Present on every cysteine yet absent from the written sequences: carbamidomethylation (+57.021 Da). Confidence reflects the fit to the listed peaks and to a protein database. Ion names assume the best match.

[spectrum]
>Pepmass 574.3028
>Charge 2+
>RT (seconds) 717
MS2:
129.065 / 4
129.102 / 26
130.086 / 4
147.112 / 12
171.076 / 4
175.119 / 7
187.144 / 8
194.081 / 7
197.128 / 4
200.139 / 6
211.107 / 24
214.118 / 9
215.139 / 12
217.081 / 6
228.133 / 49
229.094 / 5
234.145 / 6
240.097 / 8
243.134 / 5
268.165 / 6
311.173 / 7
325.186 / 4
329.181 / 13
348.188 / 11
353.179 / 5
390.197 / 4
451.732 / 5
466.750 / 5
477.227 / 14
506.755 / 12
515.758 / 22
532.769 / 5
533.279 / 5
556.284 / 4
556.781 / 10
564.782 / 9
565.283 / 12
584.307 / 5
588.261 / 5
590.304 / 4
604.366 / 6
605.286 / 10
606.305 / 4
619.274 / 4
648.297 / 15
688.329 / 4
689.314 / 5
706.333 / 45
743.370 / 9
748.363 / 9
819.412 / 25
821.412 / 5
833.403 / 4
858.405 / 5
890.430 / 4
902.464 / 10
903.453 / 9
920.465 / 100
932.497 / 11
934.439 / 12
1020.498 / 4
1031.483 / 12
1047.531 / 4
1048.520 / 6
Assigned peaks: 147.112 y1 +K | 234.145 y2 +S | 348.188 y3 +N | 477.227 y4 +E | 605.286 y5 +Q | 706.333 y6 +T | 819.412 y7 +L | 920.465 y8 +T | 1048.520 y9 +Q | 228.133 b2 +VQ | 329.181 b3 +T | 129.102 y1-H2O | 130.086 y1-NH3 | 588.261 y5-NH3 | 688.329 y6-H2O | 689.314 y6-NH3 | 902.464 y8-H2O | 451.732 y8-H2O²⁺ | 1031.483 y9-NH3 | 515.758 y9-H2O²⁺ | 211.107 b2-NH3 | 311.173 b3-H2O | 200.139 a2 | 187.144 int(TL-CO) | 197.128 int(TL-H2O) | 215.139 int(TL)
Best match: VQTLTQENSK
Match probability: 0.99
Elemental formula: C47H82N14O19
Precursor error: +2.6 ppm
Intensity explained: 64%
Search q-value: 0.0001
Measured neutral mass: 1146.591 Da
Residues the ladder does not order: none

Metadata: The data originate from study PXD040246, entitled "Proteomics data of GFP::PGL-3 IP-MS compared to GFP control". The biological source of the sample is Caenorhabditis elegans. Recorded for this sample: material: embryos; treatment: heat stress (26 °C); extract: GFP-Trap immunoprecipitation. Digestion enzyme: trypsin. Instrument: Orbitrap Exploris 480, HCD.